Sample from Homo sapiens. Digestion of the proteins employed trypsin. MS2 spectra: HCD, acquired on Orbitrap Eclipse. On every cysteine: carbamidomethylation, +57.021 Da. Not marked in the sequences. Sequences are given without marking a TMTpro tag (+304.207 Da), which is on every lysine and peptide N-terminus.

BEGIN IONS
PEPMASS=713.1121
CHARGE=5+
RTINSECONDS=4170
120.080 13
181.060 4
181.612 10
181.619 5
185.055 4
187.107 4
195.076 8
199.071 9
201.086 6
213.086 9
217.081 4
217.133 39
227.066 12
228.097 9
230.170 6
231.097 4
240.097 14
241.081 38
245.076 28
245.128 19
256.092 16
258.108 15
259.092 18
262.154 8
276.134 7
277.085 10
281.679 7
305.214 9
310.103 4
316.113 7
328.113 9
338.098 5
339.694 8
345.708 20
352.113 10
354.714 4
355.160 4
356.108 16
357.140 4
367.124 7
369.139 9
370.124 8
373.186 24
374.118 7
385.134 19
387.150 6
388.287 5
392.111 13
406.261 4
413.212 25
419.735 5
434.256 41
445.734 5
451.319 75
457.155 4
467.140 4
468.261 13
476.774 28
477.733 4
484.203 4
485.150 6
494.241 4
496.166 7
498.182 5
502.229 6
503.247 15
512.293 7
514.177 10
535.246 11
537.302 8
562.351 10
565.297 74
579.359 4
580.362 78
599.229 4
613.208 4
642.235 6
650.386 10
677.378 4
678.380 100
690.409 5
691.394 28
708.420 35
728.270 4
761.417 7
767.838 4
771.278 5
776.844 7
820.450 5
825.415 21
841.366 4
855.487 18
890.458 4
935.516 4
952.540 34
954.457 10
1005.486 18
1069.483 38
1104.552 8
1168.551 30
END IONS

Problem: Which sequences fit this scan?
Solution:
  EMLM[Oxidation]EDVGS[Phospho]EEEQEEEDEAPFQEK (secure, 99%)

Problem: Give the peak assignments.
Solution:
  451.32 y1
  580.36 y2
  708.42 y3
  354.71 y3^2
  855.49 y4
  952.54 y5
  476.77 y5^2
  512.29 y6^2
  434.26 b1
  565.30 b2
  678.38 b3
  825.42 b4
  954.46 b5
  1069.48 b6
  1168.55 b7
  562.35 y2-H2O
  281.68 y2-H2O^2
  690.41 y3-H2O
  691.39 y3-NH3
  345.71 y3-H2O^2
  419.74 y4-NH3^2
  935.52 y5-NH3
  468.26 y5-NH3^2
  761.42 b4-CH4SO
  890.46 b5-CH4SO
  1005.49 b6-CH4SO
  1104.55 b7-CH4SO
  406.26 a1
  537.30 a2
  650.39 a3
  201.09 EA internal
  217.08 ED-CO internal
  217.13 PF-CO internal
  227.07 ED-H2O internal
  231.10 EE-CO internal
  240.10 EQ-H2O internal
  241.08 EE-H2O internal
  245.08 ED internal
  245.13 PF internal
  258.11 EQ internal
  259.09 EE internal
  276.13 FQ internal
  277.09 M[Oxidation]E internal
  316.11 DEA internal
  356.11 EED-H2O internal
  369.14 EEQ-H2O internal
  373.19 PFQ internal
  374.12 EED internal
  387.15 EEQ internal
  392.11 M[Oxidation]ED internal
  502.23 PFQE internal
  120.08 immonium F
  305.21 tag ion

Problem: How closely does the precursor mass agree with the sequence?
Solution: Since the calculated m/z is 713.1119, the error works out to +0.2 ppm.

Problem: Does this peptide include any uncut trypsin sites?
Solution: The peptide contains none.

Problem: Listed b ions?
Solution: b1, b2, b3, b4, b5, b6 and b7.